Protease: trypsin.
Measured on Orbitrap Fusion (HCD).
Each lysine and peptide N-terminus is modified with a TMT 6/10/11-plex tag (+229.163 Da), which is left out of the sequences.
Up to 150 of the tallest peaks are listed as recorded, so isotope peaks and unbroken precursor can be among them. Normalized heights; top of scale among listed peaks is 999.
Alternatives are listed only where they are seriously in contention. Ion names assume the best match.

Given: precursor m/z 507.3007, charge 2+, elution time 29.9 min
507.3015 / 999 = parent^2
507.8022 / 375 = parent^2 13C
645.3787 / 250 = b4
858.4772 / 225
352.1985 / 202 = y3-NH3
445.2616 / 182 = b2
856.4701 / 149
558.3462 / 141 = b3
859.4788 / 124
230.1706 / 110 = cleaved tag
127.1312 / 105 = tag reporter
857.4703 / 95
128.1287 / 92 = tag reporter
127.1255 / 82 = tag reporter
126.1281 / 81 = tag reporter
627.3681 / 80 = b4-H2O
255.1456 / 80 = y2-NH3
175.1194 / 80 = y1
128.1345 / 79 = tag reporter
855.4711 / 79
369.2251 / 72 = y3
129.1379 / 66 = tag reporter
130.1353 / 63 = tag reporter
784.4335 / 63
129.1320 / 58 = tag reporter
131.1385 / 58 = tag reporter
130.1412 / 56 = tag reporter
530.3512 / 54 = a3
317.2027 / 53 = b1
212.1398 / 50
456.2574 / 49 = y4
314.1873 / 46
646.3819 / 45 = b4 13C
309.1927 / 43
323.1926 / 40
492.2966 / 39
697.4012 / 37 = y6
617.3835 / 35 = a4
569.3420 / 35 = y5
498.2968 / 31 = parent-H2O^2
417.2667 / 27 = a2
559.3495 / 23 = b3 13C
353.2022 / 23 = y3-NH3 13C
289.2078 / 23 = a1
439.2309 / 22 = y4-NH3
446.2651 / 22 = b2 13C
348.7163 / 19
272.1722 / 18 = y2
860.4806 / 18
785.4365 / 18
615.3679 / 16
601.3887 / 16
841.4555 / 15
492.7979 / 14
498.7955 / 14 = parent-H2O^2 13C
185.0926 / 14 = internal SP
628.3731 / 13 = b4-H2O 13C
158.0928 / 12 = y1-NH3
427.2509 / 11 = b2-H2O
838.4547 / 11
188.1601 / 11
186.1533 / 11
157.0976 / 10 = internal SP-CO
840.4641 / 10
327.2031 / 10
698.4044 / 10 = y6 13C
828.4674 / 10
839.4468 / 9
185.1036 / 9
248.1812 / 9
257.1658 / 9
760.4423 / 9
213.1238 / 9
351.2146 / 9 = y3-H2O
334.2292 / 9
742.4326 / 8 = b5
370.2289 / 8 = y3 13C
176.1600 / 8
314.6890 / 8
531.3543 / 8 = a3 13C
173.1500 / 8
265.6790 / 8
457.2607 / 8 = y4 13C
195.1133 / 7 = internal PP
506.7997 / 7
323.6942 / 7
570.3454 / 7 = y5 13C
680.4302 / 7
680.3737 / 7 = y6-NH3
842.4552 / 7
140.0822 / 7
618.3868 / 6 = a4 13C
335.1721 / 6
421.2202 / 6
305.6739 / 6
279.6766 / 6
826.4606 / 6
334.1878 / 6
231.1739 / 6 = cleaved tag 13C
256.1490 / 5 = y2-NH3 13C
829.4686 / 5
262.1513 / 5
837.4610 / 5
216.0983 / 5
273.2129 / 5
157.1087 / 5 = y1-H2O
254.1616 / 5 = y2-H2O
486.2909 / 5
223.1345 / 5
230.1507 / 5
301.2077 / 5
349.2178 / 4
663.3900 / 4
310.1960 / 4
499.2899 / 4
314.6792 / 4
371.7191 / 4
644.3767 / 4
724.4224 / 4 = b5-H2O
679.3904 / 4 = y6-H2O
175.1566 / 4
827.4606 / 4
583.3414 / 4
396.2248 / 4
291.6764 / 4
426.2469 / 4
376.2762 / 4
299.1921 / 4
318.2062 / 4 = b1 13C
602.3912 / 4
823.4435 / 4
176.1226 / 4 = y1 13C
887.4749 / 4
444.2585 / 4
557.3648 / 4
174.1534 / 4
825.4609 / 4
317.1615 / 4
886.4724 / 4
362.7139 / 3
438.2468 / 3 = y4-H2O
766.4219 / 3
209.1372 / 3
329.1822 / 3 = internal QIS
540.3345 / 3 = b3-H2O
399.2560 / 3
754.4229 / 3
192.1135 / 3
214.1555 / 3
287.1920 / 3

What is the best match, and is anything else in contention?
1) SQISPPR - 0.99